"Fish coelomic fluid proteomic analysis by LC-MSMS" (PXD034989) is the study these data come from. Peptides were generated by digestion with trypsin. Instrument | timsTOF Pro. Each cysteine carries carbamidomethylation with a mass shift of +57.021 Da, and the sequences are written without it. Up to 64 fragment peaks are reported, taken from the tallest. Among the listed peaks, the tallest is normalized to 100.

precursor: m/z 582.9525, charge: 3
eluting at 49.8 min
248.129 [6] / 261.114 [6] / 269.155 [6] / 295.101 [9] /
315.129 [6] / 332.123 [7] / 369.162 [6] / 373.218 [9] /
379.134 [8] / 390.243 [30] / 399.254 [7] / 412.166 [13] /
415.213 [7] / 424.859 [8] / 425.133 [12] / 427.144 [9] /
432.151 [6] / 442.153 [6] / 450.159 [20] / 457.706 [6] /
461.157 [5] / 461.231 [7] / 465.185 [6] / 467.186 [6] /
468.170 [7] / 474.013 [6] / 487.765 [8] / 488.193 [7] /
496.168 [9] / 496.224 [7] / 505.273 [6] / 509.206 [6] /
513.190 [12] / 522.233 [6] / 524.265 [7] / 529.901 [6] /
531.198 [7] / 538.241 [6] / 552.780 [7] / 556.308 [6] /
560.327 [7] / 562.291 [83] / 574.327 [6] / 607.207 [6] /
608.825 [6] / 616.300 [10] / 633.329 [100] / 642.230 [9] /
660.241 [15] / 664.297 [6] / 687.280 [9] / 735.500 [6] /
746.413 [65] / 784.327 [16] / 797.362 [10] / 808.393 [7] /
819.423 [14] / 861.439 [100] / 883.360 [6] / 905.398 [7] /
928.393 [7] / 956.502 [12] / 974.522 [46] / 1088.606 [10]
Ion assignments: 390.243 = y3 +SKR, 505.273 = y4 +D, 562.291 = y5 +G, 633.329 = y6 +A, 746.413 = y7 +I, 861.439 = y8 +D, 974.522 = y9 +L, 487.765 = y9²⁺, 608.825 = y11²⁺ +EL, 531.198 = b5, 660.241 = b6 +E, 373.218 = y3-NH3, 616.300 = y6-NH3, 956.502 = y9-H2O, 442.153 = b4-H2O, 513.190 = b5-H2O, 642.230 = b6-H2O, 315.129 = internal NEA
Candidates, best first:
* ESNEAELLDIAGDSKR | 0.99
Modified residues: none | Chemical formula: C71H119N21O30 | Precursor mass error: -4.3 ppm | Intensity explained: 60% | Bonds covered: 9 of 15 | Residues whose order the peaks leave open: E1-A5, S14-R16